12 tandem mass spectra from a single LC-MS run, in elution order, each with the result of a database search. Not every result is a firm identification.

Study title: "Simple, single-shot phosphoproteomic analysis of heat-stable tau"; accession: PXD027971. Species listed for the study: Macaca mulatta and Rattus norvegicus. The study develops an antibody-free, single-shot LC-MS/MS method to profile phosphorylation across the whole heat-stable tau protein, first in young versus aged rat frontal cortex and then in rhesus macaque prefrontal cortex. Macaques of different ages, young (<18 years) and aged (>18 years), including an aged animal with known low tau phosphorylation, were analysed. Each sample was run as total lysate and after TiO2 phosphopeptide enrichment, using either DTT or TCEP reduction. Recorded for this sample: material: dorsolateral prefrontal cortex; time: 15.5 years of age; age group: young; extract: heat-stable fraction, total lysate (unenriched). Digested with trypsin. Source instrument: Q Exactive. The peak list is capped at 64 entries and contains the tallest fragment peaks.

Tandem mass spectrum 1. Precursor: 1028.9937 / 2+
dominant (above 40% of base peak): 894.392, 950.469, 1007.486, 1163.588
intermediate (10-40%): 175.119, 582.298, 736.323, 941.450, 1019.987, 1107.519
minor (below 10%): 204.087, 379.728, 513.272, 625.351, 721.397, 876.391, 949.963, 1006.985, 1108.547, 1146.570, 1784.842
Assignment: unknown

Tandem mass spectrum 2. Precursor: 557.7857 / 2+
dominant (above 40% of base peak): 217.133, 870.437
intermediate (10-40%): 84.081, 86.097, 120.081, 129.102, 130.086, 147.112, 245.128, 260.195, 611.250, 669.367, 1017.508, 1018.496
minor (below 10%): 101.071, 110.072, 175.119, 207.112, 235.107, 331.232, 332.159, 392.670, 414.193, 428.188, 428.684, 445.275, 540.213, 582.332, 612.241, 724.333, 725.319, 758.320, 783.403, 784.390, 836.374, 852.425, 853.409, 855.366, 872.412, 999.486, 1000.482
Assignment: PFSNSHNALK
Confidence: 0.99
Ions assigned:
84.081,imm K-NH3
86.097,imm L/I
110.072,imm H
120.081,imm F
129.102,y1-H2O
130.086,y1-NH3
147.112,y1
207.112,int. FS-CO
217.133,a2
235.107,int. FS
245.128,b2
260.195,y2
331.232,y3
332.159,b3
392.670,b7++
428.188,b8++
445.275,y4
582.332,y5
669.367,y6
783.403,y7
852.425,y8-H2O
853.409,y8-NH3
855.366,b8
870.437,y8
999.486,y9-H2O
1000.482,y9-NH3
1017.508,y9

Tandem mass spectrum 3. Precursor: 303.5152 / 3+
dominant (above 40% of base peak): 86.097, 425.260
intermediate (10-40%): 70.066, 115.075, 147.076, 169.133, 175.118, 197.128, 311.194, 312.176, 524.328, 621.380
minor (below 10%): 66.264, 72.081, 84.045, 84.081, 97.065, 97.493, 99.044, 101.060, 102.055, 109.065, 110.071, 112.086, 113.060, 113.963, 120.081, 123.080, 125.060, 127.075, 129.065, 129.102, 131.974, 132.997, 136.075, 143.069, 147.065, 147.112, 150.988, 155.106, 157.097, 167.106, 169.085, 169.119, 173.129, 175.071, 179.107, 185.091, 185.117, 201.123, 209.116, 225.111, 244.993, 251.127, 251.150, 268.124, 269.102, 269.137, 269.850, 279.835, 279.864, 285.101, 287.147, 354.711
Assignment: LSSPVLHR
Confidence: 0.99
Ions assigned:
70.066,imm P
72.081,imm V
86.097,imm L/I
110.071,imm H
112.086,imm R-NH3
147.076,int. SS-CO
157.097,int. SP-CO
169.133,int. PV-CO
173.129,a2
175.071,int. SS
175.118,y1
185.091,int. SP
197.128,int. PV
201.123,b2
251.150,int. LH
311.194,y5++
312.176,y2
354.711,y6++
425.260,y3
524.328,y4
621.380,y5

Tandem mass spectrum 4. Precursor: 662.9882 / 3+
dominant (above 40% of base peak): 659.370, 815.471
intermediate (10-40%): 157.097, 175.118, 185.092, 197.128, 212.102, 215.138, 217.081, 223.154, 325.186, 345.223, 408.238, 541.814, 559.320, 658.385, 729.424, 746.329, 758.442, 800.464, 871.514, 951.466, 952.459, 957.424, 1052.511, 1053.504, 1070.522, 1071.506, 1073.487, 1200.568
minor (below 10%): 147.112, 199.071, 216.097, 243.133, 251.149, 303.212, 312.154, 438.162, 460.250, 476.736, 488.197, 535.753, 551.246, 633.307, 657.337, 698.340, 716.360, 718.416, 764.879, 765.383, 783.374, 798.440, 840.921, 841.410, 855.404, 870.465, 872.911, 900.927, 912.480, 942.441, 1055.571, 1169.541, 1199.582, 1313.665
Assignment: ELSESQGHTM(+15.99)AAAVVDGIR
Confidence: 0.99
Ions assigned:
175.118,y1
215.138,a2
243.133,b2
312.154,b3-H2O
345.223,y3
460.250,y4
559.320,y5
657.337,y13++
658.385,y6
729.424,y7
764.879,y15++
765.383,y15++ isotope
800.464,y8
840.921,y17-CH4SO++
872.911,y17++
1313.665,y13

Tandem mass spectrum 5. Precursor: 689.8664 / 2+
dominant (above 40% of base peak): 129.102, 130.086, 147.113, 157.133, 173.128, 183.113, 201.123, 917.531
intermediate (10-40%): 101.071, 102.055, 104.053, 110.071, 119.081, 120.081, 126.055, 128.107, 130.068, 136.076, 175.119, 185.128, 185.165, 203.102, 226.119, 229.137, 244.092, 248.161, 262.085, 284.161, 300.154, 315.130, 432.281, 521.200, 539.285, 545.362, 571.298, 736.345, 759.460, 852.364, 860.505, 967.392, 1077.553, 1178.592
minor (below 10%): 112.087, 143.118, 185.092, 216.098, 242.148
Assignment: VTTC(+57.02)GTDVIALTK
Confidence: 0.99
Ions assigned:
129.102,y1-H2O
130.086,y1-NH3
147.113,y1
157.133,int. IA-CO
173.128,a2
183.113,b2-H2O
185.092,int. TT-H2O
185.128,int. IA
201.123,b2
203.102,int. TT
248.161,y2
262.085,int. TC(+57.02)
284.161,b3-H2O
432.281,y4
539.285,y10++
545.362,y5
759.460,y7
860.505,y8
917.531,y9
1077.553,y10
1178.592,y11

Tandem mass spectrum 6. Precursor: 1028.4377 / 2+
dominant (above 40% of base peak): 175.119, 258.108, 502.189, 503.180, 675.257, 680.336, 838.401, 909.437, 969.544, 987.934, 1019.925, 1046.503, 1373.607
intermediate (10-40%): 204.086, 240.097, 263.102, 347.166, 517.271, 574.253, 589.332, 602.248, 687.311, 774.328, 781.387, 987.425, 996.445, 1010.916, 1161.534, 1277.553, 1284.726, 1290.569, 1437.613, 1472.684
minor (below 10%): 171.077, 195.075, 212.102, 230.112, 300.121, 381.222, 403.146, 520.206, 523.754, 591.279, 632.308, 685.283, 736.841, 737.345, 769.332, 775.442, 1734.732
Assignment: QEFDVM(+15.99)EDHAGTYGLGDR
Confidence: 0.99
Ions assigned:
175.119,y1
230.112,a2
240.097,b2-H2O
258.108,b2
263.102,int. FD
347.166,y3
502.189,b4-H2O
503.180,b4-NH3
517.271,y5
520.206,b4
523.754,y10++
602.248,b5-NH3
680.336,y6
781.387,y7
838.401,y8
909.437,y9
996.445,precursor-CH4SO++
1019.925,precursor-NH3++
1046.503,y10
1161.534,y11
1290.569,y12
1373.607,y13-CH4SO
1437.613,y13
1472.684,y14-CH4SO

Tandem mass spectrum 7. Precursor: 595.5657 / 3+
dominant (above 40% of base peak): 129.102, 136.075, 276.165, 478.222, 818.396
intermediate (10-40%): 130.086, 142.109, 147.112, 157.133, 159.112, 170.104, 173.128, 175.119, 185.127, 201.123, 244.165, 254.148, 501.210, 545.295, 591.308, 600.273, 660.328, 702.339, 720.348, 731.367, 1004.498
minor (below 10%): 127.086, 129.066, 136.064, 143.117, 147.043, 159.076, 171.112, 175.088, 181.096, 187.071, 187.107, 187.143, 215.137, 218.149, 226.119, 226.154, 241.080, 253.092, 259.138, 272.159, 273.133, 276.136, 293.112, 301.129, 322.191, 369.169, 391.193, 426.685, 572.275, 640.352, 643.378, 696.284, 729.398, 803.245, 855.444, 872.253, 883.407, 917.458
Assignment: no peptide assigned

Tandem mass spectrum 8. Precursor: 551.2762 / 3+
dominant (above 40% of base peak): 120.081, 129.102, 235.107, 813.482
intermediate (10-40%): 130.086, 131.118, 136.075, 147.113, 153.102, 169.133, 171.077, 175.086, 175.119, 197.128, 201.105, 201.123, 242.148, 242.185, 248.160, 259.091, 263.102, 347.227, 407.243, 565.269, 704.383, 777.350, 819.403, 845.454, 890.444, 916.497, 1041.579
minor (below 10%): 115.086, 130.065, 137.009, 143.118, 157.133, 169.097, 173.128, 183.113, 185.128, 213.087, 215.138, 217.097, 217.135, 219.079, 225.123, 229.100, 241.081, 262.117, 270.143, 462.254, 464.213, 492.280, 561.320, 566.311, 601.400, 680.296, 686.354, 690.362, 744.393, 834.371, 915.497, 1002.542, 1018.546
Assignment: DFEELKAEEVDVTK
Confidence: 0.99
Ions assigned:
120.081,imm F
129.102,y1-H2O
130.086,y1-NH3
147.113,y1
235.107,a2
248.160,y2
263.102,b2
347.227,y3
462.254,y4
561.320,y5
566.311,y10++
686.354,y12-H2O++
690.362,y6
819.403,y7
890.444,y8
1018.546,y9

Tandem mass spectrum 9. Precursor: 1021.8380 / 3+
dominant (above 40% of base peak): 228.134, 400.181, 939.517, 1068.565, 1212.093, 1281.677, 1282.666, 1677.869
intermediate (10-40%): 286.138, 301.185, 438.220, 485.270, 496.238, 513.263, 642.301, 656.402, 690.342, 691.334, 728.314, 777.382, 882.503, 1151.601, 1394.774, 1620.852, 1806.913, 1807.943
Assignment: GDINIEGPSM(+15.99)NIEGPELNVEGPEGGLKGPK
Confidence: 0.90
Ions assigned:
228.134,int. IN
286.138,b3
301.185,y3
400.181,b4
485.270,a5
496.238,b5-NH3
513.263,b5
642.301,b6
656.402,y7
882.503,y9
939.517,y10
1068.565,y11
1281.677,y13
1394.774,y14
1620.852,y16
1677.869,y17
1806.913,y18

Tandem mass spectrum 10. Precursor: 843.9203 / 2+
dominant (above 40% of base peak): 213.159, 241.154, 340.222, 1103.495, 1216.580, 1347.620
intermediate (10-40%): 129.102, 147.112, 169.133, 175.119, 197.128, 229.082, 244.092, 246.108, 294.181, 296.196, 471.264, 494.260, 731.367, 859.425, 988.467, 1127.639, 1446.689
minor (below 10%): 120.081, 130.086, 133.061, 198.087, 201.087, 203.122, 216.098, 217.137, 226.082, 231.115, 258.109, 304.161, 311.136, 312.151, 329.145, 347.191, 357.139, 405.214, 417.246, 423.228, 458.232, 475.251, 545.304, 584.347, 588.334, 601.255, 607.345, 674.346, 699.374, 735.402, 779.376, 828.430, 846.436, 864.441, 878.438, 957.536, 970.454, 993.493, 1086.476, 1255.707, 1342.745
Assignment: unknown

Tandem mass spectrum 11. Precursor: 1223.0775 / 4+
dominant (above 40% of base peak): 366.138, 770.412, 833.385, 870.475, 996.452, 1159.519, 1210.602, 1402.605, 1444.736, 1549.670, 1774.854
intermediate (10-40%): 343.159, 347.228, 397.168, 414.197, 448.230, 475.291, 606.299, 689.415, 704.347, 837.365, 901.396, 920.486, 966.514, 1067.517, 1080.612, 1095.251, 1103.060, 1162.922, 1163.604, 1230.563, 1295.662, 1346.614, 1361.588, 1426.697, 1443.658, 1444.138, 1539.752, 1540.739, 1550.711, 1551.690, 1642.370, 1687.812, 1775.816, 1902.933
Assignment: no peptide assigned
Some peaks fit a peptide that may have been co-isolated: DNLAQQSFNMEQANYTIQSLK/2 at m/z 1222.08, with b3 343.159, y3 347.228, b4 414.197, y4 475.291, y6 689.415, y13 1539.752

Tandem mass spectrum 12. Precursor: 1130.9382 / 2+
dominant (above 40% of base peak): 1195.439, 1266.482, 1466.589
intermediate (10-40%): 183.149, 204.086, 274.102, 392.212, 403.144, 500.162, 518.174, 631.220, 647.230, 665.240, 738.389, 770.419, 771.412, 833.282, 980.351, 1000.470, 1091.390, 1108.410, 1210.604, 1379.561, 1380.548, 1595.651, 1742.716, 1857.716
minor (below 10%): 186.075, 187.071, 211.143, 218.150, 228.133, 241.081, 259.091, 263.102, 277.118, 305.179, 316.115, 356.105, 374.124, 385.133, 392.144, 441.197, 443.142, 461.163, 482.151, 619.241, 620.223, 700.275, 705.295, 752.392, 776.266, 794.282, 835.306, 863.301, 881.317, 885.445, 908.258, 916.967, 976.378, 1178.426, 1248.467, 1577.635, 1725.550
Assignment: SGEEDFESLASQFS(+79.97)DC(+57.02)SSAK
Confidence: 0.65
Close rivals: SGEEDFESLAS(+79.97)QFSDC(+57.02)SSAK (confidence 0.20)
Ions assigned (best match):
218.150,y2
274.102,b3
305.179,y3
316.115,int. GEE
385.133,b4-H2O
392.144,int. EDF
392.212,y4
403.144,b4
500.162,b5-H2O
518.174,b5
647.230,b6-H2O
665.240,b6
776.266,b7-H2O
794.282,b7
863.301,b8-H2O
881.317,b8
976.378,b9-H2O
1091.390,y9-H2O
1178.426,y10-H2O
1380.548,y12